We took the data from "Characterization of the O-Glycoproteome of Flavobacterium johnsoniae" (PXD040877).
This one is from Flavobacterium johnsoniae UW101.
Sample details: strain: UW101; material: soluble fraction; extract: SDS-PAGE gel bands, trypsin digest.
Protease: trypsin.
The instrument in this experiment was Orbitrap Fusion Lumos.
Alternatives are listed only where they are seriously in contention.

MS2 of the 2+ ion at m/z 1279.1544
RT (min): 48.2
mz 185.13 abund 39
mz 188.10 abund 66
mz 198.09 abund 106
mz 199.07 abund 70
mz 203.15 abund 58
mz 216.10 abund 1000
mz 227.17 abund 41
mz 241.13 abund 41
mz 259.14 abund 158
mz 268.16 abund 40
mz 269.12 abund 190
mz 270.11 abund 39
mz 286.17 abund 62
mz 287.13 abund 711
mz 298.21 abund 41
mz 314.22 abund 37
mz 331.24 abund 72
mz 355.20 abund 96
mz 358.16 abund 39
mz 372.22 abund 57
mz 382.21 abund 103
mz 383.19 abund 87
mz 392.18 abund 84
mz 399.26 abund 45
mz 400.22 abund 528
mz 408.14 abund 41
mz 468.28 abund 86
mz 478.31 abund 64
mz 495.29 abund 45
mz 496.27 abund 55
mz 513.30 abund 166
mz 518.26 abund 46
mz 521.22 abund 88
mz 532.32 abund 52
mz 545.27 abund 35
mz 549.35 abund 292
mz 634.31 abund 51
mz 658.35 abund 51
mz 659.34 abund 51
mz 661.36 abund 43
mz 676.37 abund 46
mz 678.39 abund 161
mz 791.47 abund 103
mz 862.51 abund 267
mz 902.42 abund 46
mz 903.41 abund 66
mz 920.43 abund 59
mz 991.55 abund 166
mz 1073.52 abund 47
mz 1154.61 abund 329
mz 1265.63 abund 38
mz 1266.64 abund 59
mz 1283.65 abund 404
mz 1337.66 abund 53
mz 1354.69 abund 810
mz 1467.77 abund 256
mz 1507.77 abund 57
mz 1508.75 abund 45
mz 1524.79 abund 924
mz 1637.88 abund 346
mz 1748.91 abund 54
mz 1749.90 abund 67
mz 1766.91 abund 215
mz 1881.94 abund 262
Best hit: NTAILYDELGLAEYEAIEAFKR[+28.0313], favoured; alternatively NTAILYDELGLAEYEAIEAFK[+28.0313]R, outside chance
Positional isomers that this scan does not fully resolve.
Protein: Glucosamine-6-phosphate deaminase (nagB, A5FB65)
Protein positions: 646-667
Fragment ions, taking the likeliest candidate: y1 = 203.15 | y2 = 331.24 | y3 = 478.31 | y4 = 549.35 | y5 = 678.39 | y6 = 791.47 | y7 = 862.51 | y8 = 991.55 | y9 = 1154.61 | y10 = 1283.65 | y11 = 1354.69 | y12 = 1467.77 | y13 = 1524.79 | y14 = 1637.88 | y15 = 1766.91 | y16 = 1881.94 | b2 = 216.10 | b3 = 287.13 | b4 = 400.22 | b5 = 513.30 | b6 = 676.37 | b8 = 920.43 | y2-NH3 = 314.22 | y4-NH3 = 532.32 | y5-NH3 = 661.36 | y10-NH3 = 1266.64 | y11-NH3 = 1337.66 | y13-NH3 = 1507.77 | y15-H2O = 1748.91 | y15-NH3 = 1749.90 | b2-H2O = 198.09 | b2-NH3 = 199.07 | b3-H2O = 269.12 | b3-NH3 = 270.11 | b4-H2O = 382.21 | b4-NH3 = 383.19 | b5-H2O = 495.29 | b5-NH3 = 496.27 | b6-H2O = 658.35 | b6-NH3 = 659.34 | b8-H2O = 902.42 | b8-NH3 = 903.41 | a2 = 188.10 | a3 = 259.14 | a4 = 372.22 | int(AI) = 185.13 | int(IL) = 227.17 | int(TAI-H2O) = 268.16 | int(TAI) = 286.17 | int(AIL) = 298.21 | int(DEL) = 358.16 | int(LYD) = 392.18 | int(TAIL) = 399.26 | int(YDE) = 408.14 | int(LYDE) = 521.22